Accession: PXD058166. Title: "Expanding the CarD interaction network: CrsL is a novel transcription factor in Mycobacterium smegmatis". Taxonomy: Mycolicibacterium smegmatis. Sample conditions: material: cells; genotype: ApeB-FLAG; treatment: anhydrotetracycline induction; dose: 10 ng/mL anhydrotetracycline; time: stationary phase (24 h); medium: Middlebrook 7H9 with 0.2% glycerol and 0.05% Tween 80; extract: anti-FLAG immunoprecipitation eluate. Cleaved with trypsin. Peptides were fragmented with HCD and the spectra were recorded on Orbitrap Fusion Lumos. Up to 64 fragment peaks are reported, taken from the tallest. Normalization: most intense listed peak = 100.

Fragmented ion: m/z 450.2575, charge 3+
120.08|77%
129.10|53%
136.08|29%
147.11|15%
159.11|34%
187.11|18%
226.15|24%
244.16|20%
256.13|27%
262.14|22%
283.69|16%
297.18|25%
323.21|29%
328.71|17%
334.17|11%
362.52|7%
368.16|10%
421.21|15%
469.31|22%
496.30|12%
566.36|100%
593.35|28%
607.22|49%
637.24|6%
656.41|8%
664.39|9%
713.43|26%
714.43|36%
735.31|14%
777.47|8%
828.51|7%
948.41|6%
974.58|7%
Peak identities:
mz,ion
496.30,y4
593.35,y5
297.18,y5^2+
664.39,y6
777.47,y7
Proposed peptide: ETLEVIAPLAHR
Match probability: 0.90
Close rivals: -
Formula: C60H101N17O18; Calculated mass: 1347.7510 Da; Precursor mass error: -0.3 ppm; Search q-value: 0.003; Source protein: GTP diphosphokinase (relA, I7FCZ4); Residues: 226-237; Taxon: Mycolicibacterium smegmatis; Stretches of unproven order: E1-V5, L9-R12